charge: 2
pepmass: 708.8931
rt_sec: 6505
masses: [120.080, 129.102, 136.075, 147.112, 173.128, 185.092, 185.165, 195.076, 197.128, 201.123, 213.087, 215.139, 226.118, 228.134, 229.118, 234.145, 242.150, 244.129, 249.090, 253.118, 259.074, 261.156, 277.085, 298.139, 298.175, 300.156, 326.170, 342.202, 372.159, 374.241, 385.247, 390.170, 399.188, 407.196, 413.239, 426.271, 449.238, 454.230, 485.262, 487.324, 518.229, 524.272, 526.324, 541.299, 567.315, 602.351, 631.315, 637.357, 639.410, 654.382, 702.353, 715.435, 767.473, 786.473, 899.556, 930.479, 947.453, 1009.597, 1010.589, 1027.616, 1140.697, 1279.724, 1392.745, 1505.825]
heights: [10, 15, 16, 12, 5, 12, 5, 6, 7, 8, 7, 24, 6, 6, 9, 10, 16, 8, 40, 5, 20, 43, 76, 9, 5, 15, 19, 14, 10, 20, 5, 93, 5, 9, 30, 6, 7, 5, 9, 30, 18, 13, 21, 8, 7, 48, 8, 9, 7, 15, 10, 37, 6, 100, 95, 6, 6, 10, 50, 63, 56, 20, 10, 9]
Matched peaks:
mz,ion
129.102,y1-H2O
147.112,y1
201.123,internal-ID-CO
213.087,b2-CH4SO
228.134,internal-LN
229.118,internal-ID
242.150,internal-LQ
244.129,y2-NH3
249.090,a2
259.074,b2-H2O
261.156,y2
277.085,b2
300.156,internal-AID
326.170,b3-CH4SO
342.202,internal-IDL
372.159,b3-H2O
374.241,y3
390.170,b3
413.239,internal-LAID
426.271,internal-LQLA
454.230,b4-CH4SO
487.324,y4
518.229,b4
567.315,b5-CH4SO
602.351,y5
631.315,b5
702.353,b6
715.435,y6
786.473,y7
899.556,y8
1009.597,y9-H2O
1010.589,y9-NH3
1027.616,y9
1140.697,y10
Leading candidate: M[Oxidation]ELQLAIDLLNK
P(correct): 0.99
Other candidates: none found
Formula: C62H109N15O20S | Precursor mass error: +1.6 ppm | Share of listed intensity explained: 78% | Backbone bonds with an ion: 10 of 11 | From protein: 3-hexulose-6-phosphate synthase (SAV0570, Q99W39) | Neutral mass: 1415.772 Da

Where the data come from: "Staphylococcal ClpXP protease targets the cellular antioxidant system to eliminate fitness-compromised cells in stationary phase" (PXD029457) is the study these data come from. This sample is of Staphylococcus aureus origin. Proteolysis: trypsin. Mass spectrometer used: Orbitrap Fusion Lumos.